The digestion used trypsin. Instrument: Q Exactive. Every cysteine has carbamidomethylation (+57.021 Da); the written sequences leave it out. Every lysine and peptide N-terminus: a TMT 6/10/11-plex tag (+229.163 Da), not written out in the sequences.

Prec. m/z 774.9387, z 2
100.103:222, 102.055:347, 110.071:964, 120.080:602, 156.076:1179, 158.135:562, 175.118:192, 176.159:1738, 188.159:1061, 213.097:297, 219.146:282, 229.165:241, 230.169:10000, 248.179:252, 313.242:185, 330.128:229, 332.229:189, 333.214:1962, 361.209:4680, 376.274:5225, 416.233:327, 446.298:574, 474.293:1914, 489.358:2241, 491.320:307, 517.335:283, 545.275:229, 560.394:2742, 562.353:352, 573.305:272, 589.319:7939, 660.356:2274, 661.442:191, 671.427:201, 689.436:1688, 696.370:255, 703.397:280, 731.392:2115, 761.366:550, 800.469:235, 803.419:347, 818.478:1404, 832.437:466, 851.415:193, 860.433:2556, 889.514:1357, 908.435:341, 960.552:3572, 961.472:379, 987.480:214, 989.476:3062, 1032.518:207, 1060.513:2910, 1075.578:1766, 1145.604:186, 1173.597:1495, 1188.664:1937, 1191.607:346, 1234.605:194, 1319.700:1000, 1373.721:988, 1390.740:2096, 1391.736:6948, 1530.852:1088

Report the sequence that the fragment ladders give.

Taking the precursor at m/z 774.9387 with its charge of 2+, we get a neutral mass of 1547.863 Da.

y ions read from the C-terminal end; the starting point is water plus a proton (19.018):
y1 376.274: +357.256 = K(+229.16)
y2 489.358: +113.084 = L/I
y3 560.394: +71.036 = A
y4 689.436: +129.042 = E
y5 818.478: +129.042 = E
y6 889.514: +71.036 = A
y7 960.552: +71.038 = A
y8 1075.578: +115.026 = D
y9 1188.664: +113.086 = L/I
What is left from the last y ion to MH+: 360.21 = M with the terminal +229.16

b series, read from the N-terminus, starting from a proton (1.007):
b1 361.209: +360.202 = M with the terminal +229.16
b2 474.293: +113.084 = L/I
b3 589.319: +115.026 = D
b4 660.356: +71.037 = A
b5 731.392: +71.036 = A
b6 860.433: +129.041 = E
b7 989.476: +129.043 = E
b8 1060.513: +71.037 = A
b9 1173.597: +113.084 = L/I
The last b ion falls 357.26 short of MH+ minus water, which corresponds to K(+229.16)

So the match is MLDAAEEALK, and its mass works out to 1547.863 Da. Caveat: nothing in these steps tells L from I.

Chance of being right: 99%
Fragment matches:
  376.274 y1
  489.358 y2
  560.394 y3
  689.436 y4
  818.478 y5
  889.514 y6
  960.552 y7
  1075.578 y8
  1188.664 y9
  361.209 b1
  474.293 b2
  589.319 b3
  660.356 b4
  731.392 b5
  860.433 b6
  989.476 b7
  1060.513 b8
  1173.597 b9
  671.427 y4-H2O
  800.469 y5-H2O
  333.214 a1
  446.298 a2
  703.397 a5
  832.437 a6
  1032.518 a8
  1145.604 a9
  330.128 int. AEE
  102.055 imm E
  230.169 whole tag